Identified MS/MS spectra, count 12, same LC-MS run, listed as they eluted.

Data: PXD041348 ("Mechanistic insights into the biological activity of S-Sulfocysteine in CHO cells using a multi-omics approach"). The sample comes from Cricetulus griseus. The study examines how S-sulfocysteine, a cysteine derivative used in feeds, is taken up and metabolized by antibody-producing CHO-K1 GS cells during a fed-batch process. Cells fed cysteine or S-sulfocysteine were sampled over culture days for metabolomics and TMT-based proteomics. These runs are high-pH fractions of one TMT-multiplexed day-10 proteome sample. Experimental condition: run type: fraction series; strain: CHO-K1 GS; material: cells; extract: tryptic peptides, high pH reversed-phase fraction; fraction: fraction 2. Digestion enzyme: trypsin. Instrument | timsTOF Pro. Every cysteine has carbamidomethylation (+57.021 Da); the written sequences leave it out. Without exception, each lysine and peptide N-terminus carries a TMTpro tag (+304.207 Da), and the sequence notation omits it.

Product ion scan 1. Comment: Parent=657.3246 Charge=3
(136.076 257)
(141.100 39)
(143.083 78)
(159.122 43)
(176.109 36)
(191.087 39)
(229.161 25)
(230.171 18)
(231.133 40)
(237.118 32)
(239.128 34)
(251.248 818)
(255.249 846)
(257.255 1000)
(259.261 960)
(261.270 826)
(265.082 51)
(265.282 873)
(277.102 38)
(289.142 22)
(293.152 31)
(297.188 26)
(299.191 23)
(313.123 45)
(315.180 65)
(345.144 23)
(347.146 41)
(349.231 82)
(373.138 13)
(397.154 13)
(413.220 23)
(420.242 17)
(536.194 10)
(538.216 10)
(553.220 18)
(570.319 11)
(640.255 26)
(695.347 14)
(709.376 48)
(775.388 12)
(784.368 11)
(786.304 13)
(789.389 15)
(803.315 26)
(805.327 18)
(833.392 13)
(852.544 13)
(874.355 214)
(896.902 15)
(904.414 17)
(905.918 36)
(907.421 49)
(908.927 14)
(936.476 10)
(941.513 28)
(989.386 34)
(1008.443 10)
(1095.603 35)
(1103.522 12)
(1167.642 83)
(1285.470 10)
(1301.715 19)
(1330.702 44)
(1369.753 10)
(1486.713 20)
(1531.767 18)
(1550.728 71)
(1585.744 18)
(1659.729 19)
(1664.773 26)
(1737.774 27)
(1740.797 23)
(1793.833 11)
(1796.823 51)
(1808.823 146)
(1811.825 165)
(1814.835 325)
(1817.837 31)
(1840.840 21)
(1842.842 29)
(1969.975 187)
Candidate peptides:
#1 DKEDAYSCSMR	90%
Elemental formula: C69[13C]14H134N18[15N]4O28S2
Calculated monoisotopic mass: 1968.9530 Da
Precursor error: -0.5 ppm
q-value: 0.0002
Protein match: Leucine-rich PPR motif-containing protein, mitochondrial (Lrpprc, G3GV47)
Fragment assignments: 553.220: y4; 640.255: y5; 803.315: y6; 874.355: y7; 989.386: y8; 1550.728: y10; 420.242: b1; 852.544: b2; 1167.642: b5; 1330.702: b6; 709.376: b7++; 789.389: b8++; 536.194: y4-NH3; 136.076: Imm-Y

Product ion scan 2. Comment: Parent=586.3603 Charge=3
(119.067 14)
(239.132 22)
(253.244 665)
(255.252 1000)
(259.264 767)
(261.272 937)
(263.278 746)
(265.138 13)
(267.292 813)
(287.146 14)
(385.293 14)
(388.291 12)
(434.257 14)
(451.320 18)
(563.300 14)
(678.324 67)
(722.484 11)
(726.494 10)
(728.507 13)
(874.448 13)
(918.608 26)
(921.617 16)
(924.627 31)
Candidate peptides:
#1 EEDPVKK	90%
Elemental formula: C60[13C]21H136N12[15N]6O23
Calculated monoisotopic mass: 1756.0552 Da
Precursor error: +2.2 ppm
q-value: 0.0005
Fragment assignments: 451.320: y1; 434.257: b1; 563.300: b2; 678.324: b3; 874.448: b5

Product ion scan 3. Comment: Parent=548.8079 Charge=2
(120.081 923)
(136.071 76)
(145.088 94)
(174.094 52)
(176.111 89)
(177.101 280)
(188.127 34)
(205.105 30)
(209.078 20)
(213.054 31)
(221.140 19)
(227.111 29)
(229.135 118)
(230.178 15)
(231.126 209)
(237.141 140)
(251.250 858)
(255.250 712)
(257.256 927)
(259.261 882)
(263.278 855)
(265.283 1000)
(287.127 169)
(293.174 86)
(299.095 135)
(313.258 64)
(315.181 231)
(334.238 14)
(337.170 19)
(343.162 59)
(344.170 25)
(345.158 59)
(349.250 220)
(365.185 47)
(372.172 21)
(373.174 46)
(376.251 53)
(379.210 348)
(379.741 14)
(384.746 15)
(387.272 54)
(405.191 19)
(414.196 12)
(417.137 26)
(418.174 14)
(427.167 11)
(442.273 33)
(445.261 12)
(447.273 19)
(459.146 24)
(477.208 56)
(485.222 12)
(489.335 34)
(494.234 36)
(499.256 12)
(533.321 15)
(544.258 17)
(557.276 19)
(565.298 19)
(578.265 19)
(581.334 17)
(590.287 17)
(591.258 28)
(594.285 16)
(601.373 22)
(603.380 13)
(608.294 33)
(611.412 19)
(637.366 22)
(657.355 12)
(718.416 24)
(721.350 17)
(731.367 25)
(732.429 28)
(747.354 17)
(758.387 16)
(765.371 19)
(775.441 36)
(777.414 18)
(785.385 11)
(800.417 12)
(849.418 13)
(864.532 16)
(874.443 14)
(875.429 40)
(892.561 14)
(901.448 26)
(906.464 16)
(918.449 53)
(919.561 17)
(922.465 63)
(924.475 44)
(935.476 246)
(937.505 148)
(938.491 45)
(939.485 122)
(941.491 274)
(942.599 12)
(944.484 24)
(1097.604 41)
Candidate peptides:
#1 AINDGFR	90%
Elemental formula: C42[13C]7H78N12[15N]2O14
Calculated monoisotopic mass: 1095.5997 Da
Precursor error: +1.4 ppm
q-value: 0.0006
Fragment assignments: 379.210: y3; 494.234: y4; 721.350: y6; 376.251: b1; 489.335: b2; 603.380: b3; 718.416: b4; 775.441: b5; 477.208: y4-NH3; 591.258: y5-NH3; 758.387: b5-NH3; 120.081: Imm-F

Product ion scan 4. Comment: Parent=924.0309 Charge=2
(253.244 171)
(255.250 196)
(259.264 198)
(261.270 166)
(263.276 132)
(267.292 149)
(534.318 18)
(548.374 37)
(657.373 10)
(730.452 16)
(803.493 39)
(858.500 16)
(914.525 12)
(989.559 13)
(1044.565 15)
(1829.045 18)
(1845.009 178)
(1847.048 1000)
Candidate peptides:
#1 TQPVQGEPSAPK	90%
Elemental formula: C69[13C]14H137N17[15N]4O25
Calculated monoisotopic mass: 1846.0446 Da
Precursor error: +1.5 ppm
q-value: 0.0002
Protein match: Neural cell adhesion molecule 1 (Ncam1, A0A9J7FY26)
Fragment assignments: 548.374: y2; 803.493: y5; 989.559: y7; 657.373: y10++; 534.318: b2; 858.500: b5; 1044.565: b7; 914.525: y6-H2O; 1847.048: parent

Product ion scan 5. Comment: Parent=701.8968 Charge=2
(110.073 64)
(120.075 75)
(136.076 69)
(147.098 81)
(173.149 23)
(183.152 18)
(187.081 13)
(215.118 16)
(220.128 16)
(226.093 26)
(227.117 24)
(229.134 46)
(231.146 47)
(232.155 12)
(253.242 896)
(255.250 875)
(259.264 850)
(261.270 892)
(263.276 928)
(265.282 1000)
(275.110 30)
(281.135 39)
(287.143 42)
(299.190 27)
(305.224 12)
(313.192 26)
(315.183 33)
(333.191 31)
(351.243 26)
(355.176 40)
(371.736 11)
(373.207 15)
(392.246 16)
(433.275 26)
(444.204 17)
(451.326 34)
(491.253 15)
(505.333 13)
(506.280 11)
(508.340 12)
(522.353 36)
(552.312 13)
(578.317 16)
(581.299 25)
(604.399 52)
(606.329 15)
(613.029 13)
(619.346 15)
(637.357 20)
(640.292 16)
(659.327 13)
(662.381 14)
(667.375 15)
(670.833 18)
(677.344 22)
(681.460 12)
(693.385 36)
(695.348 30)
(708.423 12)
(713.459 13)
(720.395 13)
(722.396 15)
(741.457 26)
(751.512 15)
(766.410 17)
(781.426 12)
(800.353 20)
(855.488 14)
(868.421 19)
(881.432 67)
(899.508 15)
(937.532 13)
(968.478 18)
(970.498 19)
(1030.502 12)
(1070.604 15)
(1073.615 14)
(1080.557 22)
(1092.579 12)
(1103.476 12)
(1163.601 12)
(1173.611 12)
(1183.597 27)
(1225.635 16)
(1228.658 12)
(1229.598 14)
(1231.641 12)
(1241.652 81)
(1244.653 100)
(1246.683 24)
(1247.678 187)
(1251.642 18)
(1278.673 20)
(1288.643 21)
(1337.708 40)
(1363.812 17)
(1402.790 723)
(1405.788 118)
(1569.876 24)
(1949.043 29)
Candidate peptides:
#1 QDFADAK	90%
Elemental formula: C50[13C]14H101N11[15N]4O19
Calculated monoisotopic mass: 1401.7749 Da
Precursor error: +2.9 ppm
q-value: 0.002
Fragment assignments: 451.326: y1; 522.353: y2; 708.423: y4; 855.488: y5; 970.498: y6; 433.275: b1; 766.410: b4; 881.432: b5; 505.333: y2-NH3; 667.375: a3; 693.385: parent-NH3++; 1402.790: parent

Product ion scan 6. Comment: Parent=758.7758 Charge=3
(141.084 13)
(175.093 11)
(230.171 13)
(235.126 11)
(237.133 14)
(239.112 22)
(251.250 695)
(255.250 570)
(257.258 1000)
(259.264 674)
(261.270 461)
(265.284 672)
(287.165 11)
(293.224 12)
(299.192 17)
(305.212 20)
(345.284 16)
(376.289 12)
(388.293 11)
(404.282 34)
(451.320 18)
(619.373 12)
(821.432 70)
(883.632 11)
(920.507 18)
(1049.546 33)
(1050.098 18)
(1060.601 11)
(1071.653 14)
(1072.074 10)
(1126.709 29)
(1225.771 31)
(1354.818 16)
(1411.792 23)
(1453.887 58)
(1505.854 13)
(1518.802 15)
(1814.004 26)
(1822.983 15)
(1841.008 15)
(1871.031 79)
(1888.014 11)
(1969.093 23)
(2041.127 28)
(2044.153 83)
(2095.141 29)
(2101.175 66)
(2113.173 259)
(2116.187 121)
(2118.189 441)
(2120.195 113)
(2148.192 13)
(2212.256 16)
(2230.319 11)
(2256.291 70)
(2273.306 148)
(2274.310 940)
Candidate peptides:
#1 VGGTSDVEVNEKK	90%
Elemental formula: C80[13C]21H171N19[15N]6O32
Calculated monoisotopic mass: 2273.3049 Da
Precursor error: +0.3 ppm
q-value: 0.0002
Fragment assignments: 451.320: y1; 883.632: y2; 1126.709: y4; 1225.771: y5; 1354.818: y6; 1453.887: y7; 1814.004: y11; 1871.031: y12; 404.282: b1; 619.373: b4; 821.432: b6; 920.507: b7; 1049.546: b8; 376.289: a1; 2274.310: parent; 305.212: cleaved tag

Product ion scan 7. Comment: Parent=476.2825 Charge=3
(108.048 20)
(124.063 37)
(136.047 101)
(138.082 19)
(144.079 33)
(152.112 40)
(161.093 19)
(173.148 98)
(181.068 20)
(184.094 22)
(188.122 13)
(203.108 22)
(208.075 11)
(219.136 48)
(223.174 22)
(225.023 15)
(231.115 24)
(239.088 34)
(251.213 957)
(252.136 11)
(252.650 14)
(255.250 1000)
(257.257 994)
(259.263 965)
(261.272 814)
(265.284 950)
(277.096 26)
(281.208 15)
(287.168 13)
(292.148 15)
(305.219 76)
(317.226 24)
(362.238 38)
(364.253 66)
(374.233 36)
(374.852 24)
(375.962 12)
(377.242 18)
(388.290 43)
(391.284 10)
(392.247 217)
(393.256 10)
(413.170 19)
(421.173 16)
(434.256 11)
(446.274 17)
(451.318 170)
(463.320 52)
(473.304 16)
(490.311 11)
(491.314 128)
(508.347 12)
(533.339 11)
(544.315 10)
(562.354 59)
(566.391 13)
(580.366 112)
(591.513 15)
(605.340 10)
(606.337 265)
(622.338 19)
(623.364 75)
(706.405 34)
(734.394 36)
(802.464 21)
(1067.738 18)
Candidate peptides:
#1 SVDQLEK	90%
Elemental formula: C50[13C]14H109N11[15N]4O20
Calculated monoisotopic mass: 1425.8324 Da
Precursor error: -4.7 ppm
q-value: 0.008
Protein match: RNA cytidine acetyltransferase (Nat10, G3GYY4)
Fragment assignments: 451.318: y1; 580.366: y2; 392.247: b1; 491.314: b2; 606.337: b3; 734.394: b4; 562.354: y2-H2O; 473.304: b2-H2O; 364.253: a1; 463.320: a2; 706.405: a4

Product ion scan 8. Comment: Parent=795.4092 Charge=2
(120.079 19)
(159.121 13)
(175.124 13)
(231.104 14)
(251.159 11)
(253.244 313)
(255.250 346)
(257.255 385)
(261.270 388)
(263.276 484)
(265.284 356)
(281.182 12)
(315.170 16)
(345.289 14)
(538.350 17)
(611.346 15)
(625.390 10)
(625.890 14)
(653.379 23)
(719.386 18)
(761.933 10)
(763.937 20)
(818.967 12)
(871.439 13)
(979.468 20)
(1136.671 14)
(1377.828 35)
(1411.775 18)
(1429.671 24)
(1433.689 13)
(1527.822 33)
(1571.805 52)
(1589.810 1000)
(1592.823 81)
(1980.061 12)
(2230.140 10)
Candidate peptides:
#1 DGLEMEKC	90%
Elemental formula: C54[13C]14H114N12[15N]4O22S2
Calculated monoisotopic mass: 1588.8086 Da
Precursor error: -3.0 ppm
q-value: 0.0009
Fragment assignments: 611.346: y2; 871.439: y4; 719.386: b4; 979.468: b6; 1411.775: b7; 1589.810: parent

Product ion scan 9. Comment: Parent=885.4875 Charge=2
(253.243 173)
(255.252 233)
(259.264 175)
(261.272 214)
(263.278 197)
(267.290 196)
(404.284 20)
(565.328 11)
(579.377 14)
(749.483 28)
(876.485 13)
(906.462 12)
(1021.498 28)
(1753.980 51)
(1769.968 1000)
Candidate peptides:
#1 VCVNEDGIQK	90%
Elemental formula: C63[13C]14H130N16[15N]4O24S
Calculated monoisotopic mass: 1768.9639 Da
Precursor error: -1.9 ppm
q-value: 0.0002
Fragment assignments: 579.377: y2; 749.483: y4; 404.284: b1; 906.462: b5; 1021.498: b6; 876.485: parent-H2O++; 1769.968: parent

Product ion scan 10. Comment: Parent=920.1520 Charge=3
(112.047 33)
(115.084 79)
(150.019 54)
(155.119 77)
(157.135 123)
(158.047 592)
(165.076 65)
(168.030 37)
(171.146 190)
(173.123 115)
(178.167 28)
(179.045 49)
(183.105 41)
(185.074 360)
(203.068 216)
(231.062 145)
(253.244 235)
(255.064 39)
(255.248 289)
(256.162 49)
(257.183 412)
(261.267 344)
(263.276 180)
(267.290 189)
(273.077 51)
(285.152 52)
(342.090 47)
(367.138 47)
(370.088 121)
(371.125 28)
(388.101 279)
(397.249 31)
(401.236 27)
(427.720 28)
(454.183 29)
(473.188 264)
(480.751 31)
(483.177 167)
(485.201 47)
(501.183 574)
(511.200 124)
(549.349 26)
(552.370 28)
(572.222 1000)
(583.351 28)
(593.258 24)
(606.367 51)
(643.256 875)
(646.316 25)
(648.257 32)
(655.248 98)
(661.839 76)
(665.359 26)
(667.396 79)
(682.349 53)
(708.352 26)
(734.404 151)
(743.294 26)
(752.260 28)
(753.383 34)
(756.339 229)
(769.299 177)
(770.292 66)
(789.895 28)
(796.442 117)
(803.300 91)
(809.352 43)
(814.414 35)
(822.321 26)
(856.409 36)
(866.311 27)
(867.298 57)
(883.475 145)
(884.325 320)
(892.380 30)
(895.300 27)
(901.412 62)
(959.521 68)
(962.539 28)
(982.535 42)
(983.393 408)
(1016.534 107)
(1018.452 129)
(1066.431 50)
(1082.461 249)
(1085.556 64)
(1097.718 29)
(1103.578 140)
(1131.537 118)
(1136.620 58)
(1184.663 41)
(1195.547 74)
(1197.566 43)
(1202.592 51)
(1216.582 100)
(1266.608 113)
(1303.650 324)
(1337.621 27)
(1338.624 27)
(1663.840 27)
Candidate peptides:
#1 TAQEPQGSMSIAASLVSEDTK	90%
Elemental formula: C104[13C]14H198N26[15N]4O42S
Calculated monoisotopic mass: 2757.4352 Da
Precursor error: -0.4 ppm
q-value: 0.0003
Fragment assignments: 552.370: y2; 667.396: y3; 796.442: y4; 883.475: y5; 982.535: y6; 734.404: b4; 959.521: b6; 1016.534: b7; 1103.578: b8; 1663.840: b14; 1085.556: b8-H2O; 1216.582: b9-H2O; 1303.650: b10-H2O

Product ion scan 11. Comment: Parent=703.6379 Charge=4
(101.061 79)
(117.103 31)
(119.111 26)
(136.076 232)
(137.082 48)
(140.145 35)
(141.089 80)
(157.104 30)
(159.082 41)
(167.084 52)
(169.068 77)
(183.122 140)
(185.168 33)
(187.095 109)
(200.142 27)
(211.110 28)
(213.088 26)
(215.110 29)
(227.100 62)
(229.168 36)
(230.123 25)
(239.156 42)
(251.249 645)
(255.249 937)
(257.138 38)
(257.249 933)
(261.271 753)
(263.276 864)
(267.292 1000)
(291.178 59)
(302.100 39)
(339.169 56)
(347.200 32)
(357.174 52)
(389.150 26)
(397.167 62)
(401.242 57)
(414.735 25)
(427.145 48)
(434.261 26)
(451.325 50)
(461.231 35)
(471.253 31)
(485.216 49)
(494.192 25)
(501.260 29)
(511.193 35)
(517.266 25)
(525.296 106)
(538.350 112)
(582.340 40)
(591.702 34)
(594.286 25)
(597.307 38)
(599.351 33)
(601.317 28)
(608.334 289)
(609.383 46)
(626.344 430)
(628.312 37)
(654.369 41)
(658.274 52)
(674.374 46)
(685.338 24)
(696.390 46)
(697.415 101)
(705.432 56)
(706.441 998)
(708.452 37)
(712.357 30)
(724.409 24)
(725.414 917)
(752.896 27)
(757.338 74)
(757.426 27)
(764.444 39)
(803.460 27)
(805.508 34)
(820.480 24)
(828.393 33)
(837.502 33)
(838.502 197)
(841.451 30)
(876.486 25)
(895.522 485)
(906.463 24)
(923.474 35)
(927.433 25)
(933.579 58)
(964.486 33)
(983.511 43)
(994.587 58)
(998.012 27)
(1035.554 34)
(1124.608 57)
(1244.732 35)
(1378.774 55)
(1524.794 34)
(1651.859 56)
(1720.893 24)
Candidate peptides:
#1 GYTVLGVEGDVQEVQQVPASK	99%
Elemental formula: C112[13C]14H205N27[15N]4O40
Calculated monoisotopic mass: 2810.5311 Da
Precursor error: -3.1 ppm
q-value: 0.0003
Fragment assignments: 451.325: y1; 538.350: y2; 609.383: y3; 706.441: y4; 805.508: y5; 933.579: y6; 525.296: b2; 626.344: b3; 725.414: b4; 838.502: b5; 895.522: b6; 994.587: b7; 1651.859: b13; 1035.554: y17-NH3++; 608.334: b3-H2O; 820.480: b5-H2O; 697.415: a4; 302.100: internal EGD; 357.174: internal VQE; 136.076: Imm-Y

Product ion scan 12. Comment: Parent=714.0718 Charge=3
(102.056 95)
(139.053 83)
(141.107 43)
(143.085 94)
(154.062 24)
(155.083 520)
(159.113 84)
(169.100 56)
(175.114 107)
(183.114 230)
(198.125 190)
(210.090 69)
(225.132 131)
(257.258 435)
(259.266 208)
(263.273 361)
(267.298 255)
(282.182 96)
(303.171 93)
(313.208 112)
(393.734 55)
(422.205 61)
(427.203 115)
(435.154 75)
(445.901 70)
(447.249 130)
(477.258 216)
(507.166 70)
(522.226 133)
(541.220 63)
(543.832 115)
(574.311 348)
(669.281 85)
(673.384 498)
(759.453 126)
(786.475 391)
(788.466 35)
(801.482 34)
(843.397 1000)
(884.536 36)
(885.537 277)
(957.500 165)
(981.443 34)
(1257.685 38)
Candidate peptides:
#1 GDPVLVLSVIPGAAEDQR	90%
Elemental formula: C88[13C]7H159N23[15N]2O30
Calculated monoisotopic mass: 2139.1860 Da
Precursor error: +3.5 ppm
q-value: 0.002
Fragment assignments: 843.397: y8; 422.205: y8++; 477.258: b2; 574.311: b3; 673.384: b4; 786.475: b5; 885.537: b6; 102.056: Imm-E